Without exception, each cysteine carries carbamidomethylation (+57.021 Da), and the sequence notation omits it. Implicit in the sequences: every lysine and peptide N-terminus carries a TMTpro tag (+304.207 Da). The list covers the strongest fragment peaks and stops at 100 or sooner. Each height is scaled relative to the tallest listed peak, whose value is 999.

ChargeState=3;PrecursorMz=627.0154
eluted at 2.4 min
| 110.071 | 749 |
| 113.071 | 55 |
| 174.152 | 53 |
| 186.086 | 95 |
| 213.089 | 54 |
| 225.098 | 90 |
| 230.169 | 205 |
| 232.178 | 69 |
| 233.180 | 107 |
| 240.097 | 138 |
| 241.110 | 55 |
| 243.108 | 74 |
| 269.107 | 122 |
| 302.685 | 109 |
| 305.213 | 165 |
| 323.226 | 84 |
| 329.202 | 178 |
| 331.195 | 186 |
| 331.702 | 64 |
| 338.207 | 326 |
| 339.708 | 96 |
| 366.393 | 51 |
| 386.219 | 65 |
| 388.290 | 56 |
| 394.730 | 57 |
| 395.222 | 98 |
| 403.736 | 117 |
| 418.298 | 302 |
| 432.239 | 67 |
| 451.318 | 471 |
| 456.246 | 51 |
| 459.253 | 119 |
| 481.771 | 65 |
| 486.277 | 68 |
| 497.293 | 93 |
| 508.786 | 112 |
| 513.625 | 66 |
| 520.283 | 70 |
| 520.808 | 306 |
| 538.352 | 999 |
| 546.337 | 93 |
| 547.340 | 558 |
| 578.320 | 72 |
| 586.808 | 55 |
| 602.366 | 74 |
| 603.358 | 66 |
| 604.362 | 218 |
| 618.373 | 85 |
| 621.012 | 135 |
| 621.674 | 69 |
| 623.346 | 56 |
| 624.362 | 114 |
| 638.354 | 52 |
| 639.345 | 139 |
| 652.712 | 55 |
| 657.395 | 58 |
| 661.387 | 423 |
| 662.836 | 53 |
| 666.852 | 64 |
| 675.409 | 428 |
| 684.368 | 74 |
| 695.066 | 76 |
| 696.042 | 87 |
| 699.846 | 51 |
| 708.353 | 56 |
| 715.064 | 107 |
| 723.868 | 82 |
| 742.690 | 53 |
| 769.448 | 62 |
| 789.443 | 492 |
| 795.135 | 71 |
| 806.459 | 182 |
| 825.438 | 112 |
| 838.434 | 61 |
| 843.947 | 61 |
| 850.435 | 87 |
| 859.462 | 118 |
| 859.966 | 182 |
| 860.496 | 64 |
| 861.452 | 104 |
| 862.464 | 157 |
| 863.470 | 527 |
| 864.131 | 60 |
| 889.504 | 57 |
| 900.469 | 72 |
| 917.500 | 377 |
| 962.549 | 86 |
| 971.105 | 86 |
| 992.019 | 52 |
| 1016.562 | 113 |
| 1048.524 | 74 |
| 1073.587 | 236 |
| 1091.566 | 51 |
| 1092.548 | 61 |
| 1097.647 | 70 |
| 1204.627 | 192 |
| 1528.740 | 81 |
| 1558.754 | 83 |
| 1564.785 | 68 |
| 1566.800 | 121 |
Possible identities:
- LEGGQQVGMHSK (confidence 99%)
Formula: C68[13C]14H137N19[15N]4O24S; Calculated mass: 1878.0279 Da; Explained intensity: 59%; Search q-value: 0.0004; Protein match: Serine/threonine-protein kinase Nek9 (NEK9, Q8TD19); Location: 934-945; Precursor neutral mass: 1878.024 Da
Peak assignments: imm H (110.071), GQ internal (186.086), HS internal (225.098), MH-CO internal (241.110), GGQ internal (243.108), MH internal (269.107), intact tag (305.213), y3-H2O++ (329.202), y3++ (338.207), y4-H2O++ (394.730), y4-NH3++ (395.222), b1 (418.298), y5++ (432.239), y1 (451.318), y6++ (481.771), y2 (538.352), b2 (547.340), b3 (604.362), precursor-H2O+++ (621.012), y3-H2O (657.395), b4 (661.387), b10-NH3++ (662.836), y10++ (666.852), y3 (675.409), b5 (789.443), y4 (806.459), y5 (863.470), a6 (889.504), b6-NH3 (900.469), b6 (917.500), y6 (962.549), b7 (1016.562), b8 (1073.587), b9 (1204.627)

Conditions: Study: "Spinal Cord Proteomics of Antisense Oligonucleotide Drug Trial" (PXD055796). Taxon: Homo sapiens. Recorded for this sample: run type: fraction series; material: spinal cord tissue; extract: high-pH reversed-phase peptide fraction; fraction: 86. The peptides come from proteins digested with trypsin. Instrument: Orbitrap Astral, HCD.